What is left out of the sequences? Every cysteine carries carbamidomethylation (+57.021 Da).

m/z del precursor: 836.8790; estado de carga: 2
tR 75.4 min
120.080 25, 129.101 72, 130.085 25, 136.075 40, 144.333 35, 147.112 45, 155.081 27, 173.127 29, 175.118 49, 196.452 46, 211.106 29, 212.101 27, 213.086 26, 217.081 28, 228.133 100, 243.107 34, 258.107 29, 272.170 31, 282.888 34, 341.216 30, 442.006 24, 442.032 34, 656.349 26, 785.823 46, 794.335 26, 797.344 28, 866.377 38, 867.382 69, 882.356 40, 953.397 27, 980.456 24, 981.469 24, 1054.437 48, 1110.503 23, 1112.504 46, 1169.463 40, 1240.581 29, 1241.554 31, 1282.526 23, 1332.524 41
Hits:
1. LNLYDTAGQEDYDR (0.99)
Modifications: none; Calculated mass: 1671.7376 Da; Matched intensity: 31%; Bonds covered: 7 of 13; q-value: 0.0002; Source protein: Ras homolog family member F (RHOF, A0A671XDA5); Species: Sparus aurata; Observed mass: 1671.743 Da; Order not shown by the fragments: L1-N2, G8-D13
Matched peaks:
ion	m/z
immonium Y	136.075
y1	175.118
b2-NH3	211.106
b2	228.133
b3	341.216
y7	882.356
y8	953.397
y9	1054.437
y10	1169.463
y11	1332.524

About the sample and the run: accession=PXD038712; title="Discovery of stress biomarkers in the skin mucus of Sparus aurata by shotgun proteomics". Material from Sparus aurata was analysed. Recorded for this sample: material: skin mucus; treatment: repeated net-handling. The protease here was trypsin. These spectra were measured on Q Exactive.